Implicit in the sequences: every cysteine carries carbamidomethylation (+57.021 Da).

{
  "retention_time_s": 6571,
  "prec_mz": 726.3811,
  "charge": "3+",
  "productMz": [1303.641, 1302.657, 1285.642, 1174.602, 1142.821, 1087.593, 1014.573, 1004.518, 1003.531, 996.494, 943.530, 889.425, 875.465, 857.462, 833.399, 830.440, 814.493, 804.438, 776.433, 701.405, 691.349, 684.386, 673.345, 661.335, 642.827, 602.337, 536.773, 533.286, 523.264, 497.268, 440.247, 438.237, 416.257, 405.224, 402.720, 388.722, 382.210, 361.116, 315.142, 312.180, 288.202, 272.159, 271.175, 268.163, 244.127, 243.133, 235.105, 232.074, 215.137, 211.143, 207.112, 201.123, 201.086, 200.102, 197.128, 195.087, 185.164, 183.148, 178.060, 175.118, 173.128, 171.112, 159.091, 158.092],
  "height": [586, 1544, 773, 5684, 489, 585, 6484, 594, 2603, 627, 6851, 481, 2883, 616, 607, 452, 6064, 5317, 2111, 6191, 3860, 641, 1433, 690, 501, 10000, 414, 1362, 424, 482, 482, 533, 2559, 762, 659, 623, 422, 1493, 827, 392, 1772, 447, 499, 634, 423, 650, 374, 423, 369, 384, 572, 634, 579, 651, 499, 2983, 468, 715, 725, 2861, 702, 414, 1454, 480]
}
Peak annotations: 175.118 is y1 +R, 288.202 is y2 +L, 416.257 is y3 +Q, 602.337 is y4 +W, 701.405 is y5 +V, 814.493 is y6 +L, 943.530 is y7 +E, 1014.573 is y8 +A, 1174.602 is y9 +C, 1302.657 is y10 +Q, 195.087 is b2 +GH, 405.224 is b4 +PI, 533.286 is b6 +GA, 691.349 is b8 +TG, 804.438 is b9 +L, 402.720 is b9 2+, 875.465 is b10 +A, 438.237 is b10 2+, 1003.531 is b11 +Q, 158.092 is y1-NH3, 271.175 is y2-NH3, 684.386 is y5-NH3, 1285.642 is y10-NH3, 642.827 is y10-H2O 2+, 673.345 is b8-H2O, 857.462 is b10-H2O, 776.433 is a9, 171.112 is int IG, 183.148 is int PI-CO, 200.102 is int AQ, 201.086 is int AE, 211.143 is int PI, 215.137 is int EL-CO, 232.074 is int CA, 243.133 is int EL, 268.163 is int PIG, 272.159 is int TGL, 315.142 is int WQ, 361.116 is int CAE, 440.247 is int PIGAT, 497.268 is int PIGATG, 159.091 is imm W
Likeliest peptide: GHPIGATGLAQCAELVWQLR (0.99)
Modifications: only the fixed ones | Molecular formula: C96H153N29O27S | Error: +0.2 ppm | From protein: SCP2 (MEDL_53388, A0A8S3UEM4) | Residues: 183-202 | Species: Mytilus edulis | Neutral mass: 2176.121 Da

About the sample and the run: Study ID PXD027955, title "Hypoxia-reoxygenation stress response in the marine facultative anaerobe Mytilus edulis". Taxon: Mytilus edulis. Sample details: material: digestive gland mitochondria; extract: phosphoprotein enrichment; treatment: hypoxia-reoxygenation (10 min anoxia, 15 min reoxygenation). Enzyme: trypsin. Spectra from Q Exactive.